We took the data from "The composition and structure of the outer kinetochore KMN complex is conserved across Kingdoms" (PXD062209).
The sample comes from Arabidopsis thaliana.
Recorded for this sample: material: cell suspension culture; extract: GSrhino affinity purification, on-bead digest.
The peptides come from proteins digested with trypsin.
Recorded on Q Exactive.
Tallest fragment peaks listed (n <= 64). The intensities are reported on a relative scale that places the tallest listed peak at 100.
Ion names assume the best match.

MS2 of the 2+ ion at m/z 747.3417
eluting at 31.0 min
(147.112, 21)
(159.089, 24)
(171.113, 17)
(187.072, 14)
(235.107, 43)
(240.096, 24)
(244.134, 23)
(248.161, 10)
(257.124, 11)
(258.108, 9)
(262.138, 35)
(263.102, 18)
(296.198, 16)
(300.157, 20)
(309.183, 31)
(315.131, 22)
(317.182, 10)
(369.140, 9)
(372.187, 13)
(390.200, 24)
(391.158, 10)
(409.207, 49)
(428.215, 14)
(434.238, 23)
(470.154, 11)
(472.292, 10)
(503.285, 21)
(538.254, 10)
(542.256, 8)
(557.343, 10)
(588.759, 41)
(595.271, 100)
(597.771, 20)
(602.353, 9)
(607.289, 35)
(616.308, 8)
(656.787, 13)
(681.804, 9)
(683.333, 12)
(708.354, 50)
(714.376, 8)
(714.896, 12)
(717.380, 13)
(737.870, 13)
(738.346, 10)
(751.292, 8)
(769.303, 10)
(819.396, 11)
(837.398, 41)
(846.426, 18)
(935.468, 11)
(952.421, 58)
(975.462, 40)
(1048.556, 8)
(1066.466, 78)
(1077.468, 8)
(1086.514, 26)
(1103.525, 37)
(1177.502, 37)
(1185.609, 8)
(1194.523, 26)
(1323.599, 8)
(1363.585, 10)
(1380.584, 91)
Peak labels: y1 147.112; b2 171.113; int(GE) 187.072; int(FD-28) 235.107; int(EQ-18) 240.096; int(EQ) 258.108; y2 262.138; int(FD) 263.102; b3 300.157; int(GEQ) 315.131; y3 409.207; b4 428.215; y4 538.254; b5 542.256; y10-18^2 588.759; y5 595.271; y10^2 597.771; y6 708.354; b7-17 769.303; y7-18 819.396; y7 837.398; y8 952.421; y9 1066.466; y10-17 1177.502; y10 1194.523; y12 1380.584
Call: IGEQNDELGEFDK
P(correct): 99%
Alternatives: n/a
Formula: C63H96N16O26
Cleavages seen: 12 of 12
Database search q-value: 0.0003
Order taken from the database: none